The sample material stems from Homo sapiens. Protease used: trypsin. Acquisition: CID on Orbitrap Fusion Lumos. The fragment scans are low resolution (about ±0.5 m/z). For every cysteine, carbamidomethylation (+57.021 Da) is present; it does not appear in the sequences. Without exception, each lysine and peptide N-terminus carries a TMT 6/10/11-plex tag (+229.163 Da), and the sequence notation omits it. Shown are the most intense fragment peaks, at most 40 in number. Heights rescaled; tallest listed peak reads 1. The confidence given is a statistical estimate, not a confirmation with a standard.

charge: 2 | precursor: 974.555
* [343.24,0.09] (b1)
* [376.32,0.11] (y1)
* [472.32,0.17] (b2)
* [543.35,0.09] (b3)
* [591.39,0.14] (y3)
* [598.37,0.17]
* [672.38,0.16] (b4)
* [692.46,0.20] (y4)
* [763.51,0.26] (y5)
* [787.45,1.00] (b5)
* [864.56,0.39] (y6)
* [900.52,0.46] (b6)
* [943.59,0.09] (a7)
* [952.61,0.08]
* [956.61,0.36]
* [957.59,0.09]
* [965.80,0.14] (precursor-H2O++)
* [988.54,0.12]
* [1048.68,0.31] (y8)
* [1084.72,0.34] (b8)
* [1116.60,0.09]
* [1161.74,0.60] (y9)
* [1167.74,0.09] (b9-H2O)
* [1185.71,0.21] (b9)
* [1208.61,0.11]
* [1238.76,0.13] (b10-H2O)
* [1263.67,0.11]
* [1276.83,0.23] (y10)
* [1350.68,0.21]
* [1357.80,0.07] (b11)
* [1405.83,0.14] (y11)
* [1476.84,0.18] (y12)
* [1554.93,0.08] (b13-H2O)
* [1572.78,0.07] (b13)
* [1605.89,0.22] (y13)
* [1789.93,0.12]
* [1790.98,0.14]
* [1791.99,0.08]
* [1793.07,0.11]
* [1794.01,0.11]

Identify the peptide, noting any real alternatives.
LEAEDIALTATSQK, high

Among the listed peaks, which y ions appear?
y1, y3, y4, y5, y6, y8, y9, y10, y11, y12 and y13.

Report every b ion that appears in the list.
b1, b2, b3, b4, b5, b6, b8, b9, b11 and b13.

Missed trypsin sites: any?
Zero.